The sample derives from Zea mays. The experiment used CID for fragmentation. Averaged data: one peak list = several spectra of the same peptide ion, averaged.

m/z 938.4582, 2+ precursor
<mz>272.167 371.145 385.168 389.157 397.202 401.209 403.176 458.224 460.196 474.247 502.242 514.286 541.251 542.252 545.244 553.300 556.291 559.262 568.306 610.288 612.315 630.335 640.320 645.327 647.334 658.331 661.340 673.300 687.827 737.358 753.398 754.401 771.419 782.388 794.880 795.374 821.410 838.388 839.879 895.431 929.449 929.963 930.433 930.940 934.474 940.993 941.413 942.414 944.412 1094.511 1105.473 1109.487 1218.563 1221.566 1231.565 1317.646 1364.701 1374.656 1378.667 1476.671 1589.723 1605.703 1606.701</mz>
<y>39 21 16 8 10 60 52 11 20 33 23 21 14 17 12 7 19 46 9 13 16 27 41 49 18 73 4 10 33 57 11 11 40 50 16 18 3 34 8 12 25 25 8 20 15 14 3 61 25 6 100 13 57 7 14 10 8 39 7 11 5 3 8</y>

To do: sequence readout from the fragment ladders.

Since the precursor at m/z 938.4582 has charge 2+, its neutral mass is 1874.902 Da.

y series (read from the C-terminus; start 19.018, water plus a proton):
y2 272.167: +253.149 = possibly P + R
y3 401.209: +129.042 = E
y4 514.286: +113.077 = L/I
y5 645.327: +131.041 = M
y6 782.388: +137.061 = H
y(n) 942.414: +160.026 = possibly C + G
y(n) 1105.473: +163.059 = Y
y(n) 1218.563: +113.090 = L/I
y(n) 1317.646: +99.083 = V
y(n) 1374.656: +57.010 = G
The last y ion falls 501.25 short of MH+, which corresponds to an unassigned stretch

b ladder, read from the N-terminal end, beginning with a proton (1.007):
b(n) 403.176: +402.169 = an unassigned stretch
b(n) 502.242: +99.066 = V
b(n) 559.262: +57.020 = G
b(n) 658.331: +99.069 = V
b(n) 771.419: +113.088 = L/I
b(n) 934.474: +163.055 = Y
b(n) 1094.511: +160.037 = possibly C + G
b(n) 1231.565: +137.054 = H

Putting the steps together: (402.169 Da)VGVLY(160.037 Da)HMLE(253.149 Da). This is not a full sequence. Read L as L or I.

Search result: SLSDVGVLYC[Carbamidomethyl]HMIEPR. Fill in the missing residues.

402.169: SLSD, 402.175 by calculation
160.037: C[Carbamidomethyl], 160.031 by calculation
253.149: PR, 253.154 by calculation
The whole peptide comes to 1874.902 Da, against 1874.902 measured.

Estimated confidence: 99%
Fragment assignments:
- 272.167: y2+
- 401.209: y3+
- 514.286: y4+
- 645.327: y5+
- 782.388: y6+
- 942.414: y7+
- 1105.473: y8+
- 1218.563: y9+
- 1317.646: y10+
- 1374.656: y11+
- 687.827: y11++
- 737.358: y12++
- 794.880: y13++
- 838.388: y14++
- 403.176: b4+
- 502.242: b5+
- 559.262: b6+
- 658.331: b7+
- 771.419: b8+
- 934.474: b9+
- 1094.511: b10+
- 1231.565: b11+
- 385.168: b4-H2O+
- 541.251: b6-H2O+
- 640.320: b7-H2O+
- 753.398: b8-H2O+
- 474.247: a5+
- 630.335: a7+
- 929.449: parent-H2O++
- 795.374: y13++ iso1
- 929.963: parent-H2O++ iso1